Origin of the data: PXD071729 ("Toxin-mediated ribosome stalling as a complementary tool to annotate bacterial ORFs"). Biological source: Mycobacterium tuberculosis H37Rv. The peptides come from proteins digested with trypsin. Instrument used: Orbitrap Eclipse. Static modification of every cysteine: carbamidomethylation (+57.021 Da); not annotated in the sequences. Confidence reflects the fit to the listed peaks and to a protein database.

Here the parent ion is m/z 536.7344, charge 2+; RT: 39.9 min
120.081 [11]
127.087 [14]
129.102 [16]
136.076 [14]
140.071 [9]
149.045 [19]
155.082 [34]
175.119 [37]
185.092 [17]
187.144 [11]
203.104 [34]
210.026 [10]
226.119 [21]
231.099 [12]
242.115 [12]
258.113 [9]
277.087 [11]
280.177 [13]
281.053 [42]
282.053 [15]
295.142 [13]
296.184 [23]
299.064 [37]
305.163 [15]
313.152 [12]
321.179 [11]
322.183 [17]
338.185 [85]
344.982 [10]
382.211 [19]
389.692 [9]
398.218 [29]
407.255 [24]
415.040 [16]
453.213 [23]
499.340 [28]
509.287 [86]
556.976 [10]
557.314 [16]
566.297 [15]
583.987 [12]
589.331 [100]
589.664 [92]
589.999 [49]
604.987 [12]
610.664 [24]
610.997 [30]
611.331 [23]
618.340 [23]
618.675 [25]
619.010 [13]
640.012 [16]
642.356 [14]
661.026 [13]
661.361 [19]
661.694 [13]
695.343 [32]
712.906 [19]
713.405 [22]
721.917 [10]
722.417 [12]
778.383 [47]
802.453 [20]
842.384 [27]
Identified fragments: {"y1 +R": 175.119, "y2 +Y": 338.185, "y3 +D": 453.213, "y4 +L": 566.297, "y5 +E": 695.343, "y6 +M(ox)": 842.384, "b2 +TE": 231.099, "y6-CH4SO": 778.383, "a2": 203.104, "imm(Y)": 136.076}
What it could be:
  TEM(ox)ELDYR | secure, 99%
Modifications: oxidation on M3; Formula: C44H69N11O18S; Calculated mass: 1071.4543 Da; Precursor error: -0.0 ppm; Cleavages seen: 6 of 7; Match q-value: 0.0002; Taxon: Mycobacterium tuberculosis; Measured neutral mass: 1071.454 Da; Residues the ladder does not order: T1-E2